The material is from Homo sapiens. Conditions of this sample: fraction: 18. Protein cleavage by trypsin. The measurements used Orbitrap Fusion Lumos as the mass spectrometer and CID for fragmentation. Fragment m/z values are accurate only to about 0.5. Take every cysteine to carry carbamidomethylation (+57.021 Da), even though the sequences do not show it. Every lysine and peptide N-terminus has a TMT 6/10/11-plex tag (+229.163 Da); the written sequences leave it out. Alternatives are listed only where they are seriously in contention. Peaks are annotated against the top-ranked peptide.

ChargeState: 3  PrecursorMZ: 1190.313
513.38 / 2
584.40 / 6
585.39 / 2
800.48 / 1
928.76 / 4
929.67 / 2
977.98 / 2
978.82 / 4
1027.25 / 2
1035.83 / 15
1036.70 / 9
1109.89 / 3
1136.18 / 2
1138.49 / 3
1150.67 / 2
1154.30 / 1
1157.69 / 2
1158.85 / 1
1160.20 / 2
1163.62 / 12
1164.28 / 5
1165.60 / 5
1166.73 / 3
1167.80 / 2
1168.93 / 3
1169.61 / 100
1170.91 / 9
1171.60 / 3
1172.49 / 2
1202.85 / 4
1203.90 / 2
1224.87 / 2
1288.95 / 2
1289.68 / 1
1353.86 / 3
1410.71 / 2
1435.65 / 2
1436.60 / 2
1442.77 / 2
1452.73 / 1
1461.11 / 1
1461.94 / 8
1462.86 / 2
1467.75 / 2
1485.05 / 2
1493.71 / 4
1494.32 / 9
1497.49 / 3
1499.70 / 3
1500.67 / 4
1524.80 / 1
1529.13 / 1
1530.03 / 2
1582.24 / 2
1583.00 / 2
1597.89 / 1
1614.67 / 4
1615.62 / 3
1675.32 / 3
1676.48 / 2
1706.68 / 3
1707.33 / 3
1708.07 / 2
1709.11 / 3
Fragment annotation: y10 (1499.70); y11 +D (1614.67); y16++ (1202.85); b3 +LGL (513.38); b4 +A (584.40); b9 (1165.60); b13++ (928.76); b19++ (1288.95); b15++ or y13++ (1035.83); b4 isotope (585.39); b9 isotope (1166.73); y11 isotope (1615.62)
Possible identities:
  LGLAPQIQDLYGKVDFTEEEINNM[Oxidation]K: highly likely
Elemental formula: C151[13C]12H261N34[15N]3O49S
Explained intensity: 18%
Species: Homo sapiens
Order not shown by the fragments: L1-L3, P5-D9, L10-K13, F16-E19, E20-K25